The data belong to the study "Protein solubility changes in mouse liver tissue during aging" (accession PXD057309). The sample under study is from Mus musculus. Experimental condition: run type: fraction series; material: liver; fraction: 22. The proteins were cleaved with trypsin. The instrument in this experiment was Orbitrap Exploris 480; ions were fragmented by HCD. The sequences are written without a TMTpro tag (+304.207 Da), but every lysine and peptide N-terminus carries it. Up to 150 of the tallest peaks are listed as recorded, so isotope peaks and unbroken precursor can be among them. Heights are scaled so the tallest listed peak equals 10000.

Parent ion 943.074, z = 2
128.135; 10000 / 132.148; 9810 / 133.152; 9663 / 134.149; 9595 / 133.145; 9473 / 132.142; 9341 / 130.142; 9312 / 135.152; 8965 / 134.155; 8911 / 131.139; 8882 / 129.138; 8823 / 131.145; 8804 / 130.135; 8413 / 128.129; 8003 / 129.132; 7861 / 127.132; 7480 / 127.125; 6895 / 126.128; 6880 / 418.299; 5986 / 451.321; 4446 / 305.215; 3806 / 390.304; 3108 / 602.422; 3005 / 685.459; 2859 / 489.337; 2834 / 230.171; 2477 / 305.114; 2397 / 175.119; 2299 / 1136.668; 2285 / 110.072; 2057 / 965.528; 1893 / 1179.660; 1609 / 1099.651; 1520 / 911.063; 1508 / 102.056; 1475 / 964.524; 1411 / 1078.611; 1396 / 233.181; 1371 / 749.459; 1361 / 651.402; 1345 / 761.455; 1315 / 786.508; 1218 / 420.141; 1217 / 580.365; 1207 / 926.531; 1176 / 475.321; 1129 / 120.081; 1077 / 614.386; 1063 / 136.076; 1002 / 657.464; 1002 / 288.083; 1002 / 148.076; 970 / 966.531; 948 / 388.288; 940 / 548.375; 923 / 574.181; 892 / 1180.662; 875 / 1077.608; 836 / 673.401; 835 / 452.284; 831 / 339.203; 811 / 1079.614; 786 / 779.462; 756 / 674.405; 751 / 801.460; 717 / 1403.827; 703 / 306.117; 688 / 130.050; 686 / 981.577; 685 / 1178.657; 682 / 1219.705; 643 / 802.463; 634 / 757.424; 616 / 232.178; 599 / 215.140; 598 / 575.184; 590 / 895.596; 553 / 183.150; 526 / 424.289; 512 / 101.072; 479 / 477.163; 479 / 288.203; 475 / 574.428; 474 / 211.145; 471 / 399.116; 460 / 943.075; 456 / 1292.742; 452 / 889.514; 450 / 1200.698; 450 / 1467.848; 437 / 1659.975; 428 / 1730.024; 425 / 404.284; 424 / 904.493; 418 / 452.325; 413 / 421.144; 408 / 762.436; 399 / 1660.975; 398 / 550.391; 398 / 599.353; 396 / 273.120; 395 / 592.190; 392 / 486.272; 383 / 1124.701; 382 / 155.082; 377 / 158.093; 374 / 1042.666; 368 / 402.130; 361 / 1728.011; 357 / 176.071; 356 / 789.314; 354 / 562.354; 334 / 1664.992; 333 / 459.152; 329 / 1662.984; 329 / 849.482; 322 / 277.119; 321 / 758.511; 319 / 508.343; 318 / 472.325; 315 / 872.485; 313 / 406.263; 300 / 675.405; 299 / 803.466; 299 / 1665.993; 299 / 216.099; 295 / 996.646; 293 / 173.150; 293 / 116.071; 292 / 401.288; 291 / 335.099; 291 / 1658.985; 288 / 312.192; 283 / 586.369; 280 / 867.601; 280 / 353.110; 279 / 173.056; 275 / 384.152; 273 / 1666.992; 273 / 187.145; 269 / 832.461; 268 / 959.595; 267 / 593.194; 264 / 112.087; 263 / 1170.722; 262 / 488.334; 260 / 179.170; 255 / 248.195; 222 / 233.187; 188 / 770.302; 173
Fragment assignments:
y1+ 451.321
y2+ 614.386
y3+ 761.455
y4+ 889.514
y6+ 1099.651
y7+ 1200.698
y10+ 1467.848
b1+ 418.299
b2+ 475.321
b4+ 685.459
b5+ 786.508
b7+ 996.646
b8+ 1124.701
y4-NH3+ 872.485
a1+ 390.304
a4+ 657.464
a5+ 758.511
precursor++ 943.075
int(PIT) 312.192
int(PLQ) 339.203
int(PLQF) 486.272
Imm-Q 101.072
Imm-F 120.081
Imm-Y 136.076
cleaved tag 305.215
reporter ion 126.128
reporter ion 127.125
reporter ion 127.132
reporter ion 128.129
reporter ion 128.135
reporter ion 129.132
reporter ion 129.138
reporter ion 130.135
reporter ion 130.142
reporter ion 131.139
reporter ion 131.145
reporter ion 132.142
reporter ion 132.148
reporter ion 133.145
reporter ion 133.152
reporter ion 134.149
reporter ion 134.155
reporter ion 135.152
y1+ M+1 452.325
Likeliest peptide: IGPITPLQFYK
Est. probability: 0.90
Molecular formula: C79[13C]14H147N15[15N]4O21
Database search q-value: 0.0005
Source protein: Bleomycin hydrolase (Blmh, Q8R016)
Position in protein: 245-255
Protein's organism: Mus musculus
Observed mass: 1884.133 Da
Order taken from the database: P3-I4, P6-L7